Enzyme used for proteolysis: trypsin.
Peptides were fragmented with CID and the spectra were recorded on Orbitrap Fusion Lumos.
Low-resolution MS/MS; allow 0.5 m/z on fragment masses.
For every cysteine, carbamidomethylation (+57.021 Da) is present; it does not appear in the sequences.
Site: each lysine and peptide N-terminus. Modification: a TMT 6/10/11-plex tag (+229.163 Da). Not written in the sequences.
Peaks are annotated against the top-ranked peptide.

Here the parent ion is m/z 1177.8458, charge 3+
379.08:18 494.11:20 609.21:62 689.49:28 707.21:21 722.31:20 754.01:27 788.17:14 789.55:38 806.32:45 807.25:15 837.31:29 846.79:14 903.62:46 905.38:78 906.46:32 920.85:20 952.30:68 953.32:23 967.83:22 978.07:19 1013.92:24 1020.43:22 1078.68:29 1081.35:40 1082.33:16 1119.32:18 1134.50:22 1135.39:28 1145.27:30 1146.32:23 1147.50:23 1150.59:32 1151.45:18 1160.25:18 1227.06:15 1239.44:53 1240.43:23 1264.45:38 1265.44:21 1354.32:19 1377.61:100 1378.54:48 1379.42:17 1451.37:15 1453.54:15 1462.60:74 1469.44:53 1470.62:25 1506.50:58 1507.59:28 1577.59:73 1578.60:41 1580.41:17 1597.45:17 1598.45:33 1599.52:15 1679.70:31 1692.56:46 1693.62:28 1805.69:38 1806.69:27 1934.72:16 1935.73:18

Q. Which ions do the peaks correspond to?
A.
1377.61  b10
905.38  b6
1462.60  b24++
1577.59  b12 or b26++
952.30  y8
609.21  y5
1506.50  b11
1239.44  y11
1378.54  b10 iso1
903.62  b14++
1692.56  b13
806.32  b5
1081.35  y9
1264.45  b9
1805.69  b14
906.46  b6 iso1
1679.70  b28++
837.31  y7
1507.59  b11 iso1
1693.62  b13 iso1
1135.39  b8
689.49  b10++
1806.69  b14 iso1
754.01  b11++
1147.50  b18++
953.32  y8 iso1
1240.43  y11 iso1
967.83  b15++
1020.43  b7
1134.50  y20++
1265.44  b9 iso1
707.21  b4
494.11  y4
722.31  y6
920.85  y16++
978.07  y17++
379.08  y3
1935.73  b15 iso1
1597.45  y14
1934.72  b15
1082.33  y9 iso1
1451.37  y13-NH3
807.25  b5 iso1
1453.54  b24-H2O++ or b24-NH3++
846.79  b13++

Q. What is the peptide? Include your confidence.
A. ADYQVVDDEIEADLEENDASEDDIDDGFR (0.99)